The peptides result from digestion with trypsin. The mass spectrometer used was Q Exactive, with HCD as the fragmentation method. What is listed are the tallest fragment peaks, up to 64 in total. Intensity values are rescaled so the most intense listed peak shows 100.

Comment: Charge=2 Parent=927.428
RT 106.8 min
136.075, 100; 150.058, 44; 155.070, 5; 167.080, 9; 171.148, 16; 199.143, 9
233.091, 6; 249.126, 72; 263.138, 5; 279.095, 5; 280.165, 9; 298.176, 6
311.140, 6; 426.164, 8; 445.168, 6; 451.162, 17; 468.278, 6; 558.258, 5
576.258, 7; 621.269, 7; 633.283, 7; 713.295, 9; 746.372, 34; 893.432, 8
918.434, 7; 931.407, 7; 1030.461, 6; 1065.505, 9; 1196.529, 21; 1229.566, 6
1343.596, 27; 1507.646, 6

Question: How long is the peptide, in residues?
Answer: The peptide is 16 residues long.

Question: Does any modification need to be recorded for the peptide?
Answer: No modification to report.

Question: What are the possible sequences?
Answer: YDPSIGIFGMDFYVVM [almost certain, 99%]

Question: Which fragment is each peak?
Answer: 136.08 is immonium Y | 249.13 is y2 | 150.06 is y1 | 746.37 is b7 | 1343.60 is b12 | 1196.53 is b11 | 451.16 is int FGMD | 171.15 is int VV-CO | 199.14 is int VV | 280.17 is int PSI-H2O | 893.43 is b8 | 426.16 is int DFY | 576.26 is b5 | 633.28 is b6 | 918.43 is parent-H2O++ | 445.17 is b4-H2O | 468.28 is int PSIGI | 298.18 is int PSI | 558.26 is b5-H2O | 263.14 is int YV | 279.10 is b2

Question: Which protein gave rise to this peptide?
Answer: Large ribosomal subunit protein uL5A (RPL11A, P0C0W9), residues 116 to 131 (shared; other genes: 1).

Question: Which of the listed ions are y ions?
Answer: y1 and y2.

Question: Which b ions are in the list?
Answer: b2, b5, b6, b7, b8, b11 and b12.